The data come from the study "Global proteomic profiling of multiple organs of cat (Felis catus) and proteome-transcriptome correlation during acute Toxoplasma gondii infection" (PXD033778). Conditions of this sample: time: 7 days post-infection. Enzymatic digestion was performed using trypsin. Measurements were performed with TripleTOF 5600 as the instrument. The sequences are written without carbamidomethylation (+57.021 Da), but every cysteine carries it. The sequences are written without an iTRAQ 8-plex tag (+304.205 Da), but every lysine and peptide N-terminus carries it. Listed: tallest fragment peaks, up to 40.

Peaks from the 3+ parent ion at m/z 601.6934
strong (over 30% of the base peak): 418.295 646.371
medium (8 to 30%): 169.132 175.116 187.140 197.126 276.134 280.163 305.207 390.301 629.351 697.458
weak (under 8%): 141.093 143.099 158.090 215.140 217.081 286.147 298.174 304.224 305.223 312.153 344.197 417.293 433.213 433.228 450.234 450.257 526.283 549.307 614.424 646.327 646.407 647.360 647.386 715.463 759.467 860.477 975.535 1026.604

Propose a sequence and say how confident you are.
IPVTLDTIPVFQR
Match probability: 99%
Other possibilities: -

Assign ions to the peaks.
y1-NH3 158.090, y1 175.116, internal TL 215.140, internal DT 217.081, internal FQ 276.134, internal PVT-H2O 280.163, y2-NH3 286.147, internal PVT 298.174, internal PVF 344.197, a1 390.301, b1 418.295, y3-NH3 433.213, internal PVTLD 526.283, y4 549.307, b3 614.424, y5-NH3 629.351, y5 646.371, b4-H2O 697.458, b4 715.463, y8 975.535, b7-H2O 1026.604

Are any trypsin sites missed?
No, none.

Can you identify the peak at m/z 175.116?
What appears at m/z 175.116 is y1, namely the last residue (R), charge 1+.

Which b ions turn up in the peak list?
b1, b3 and b4.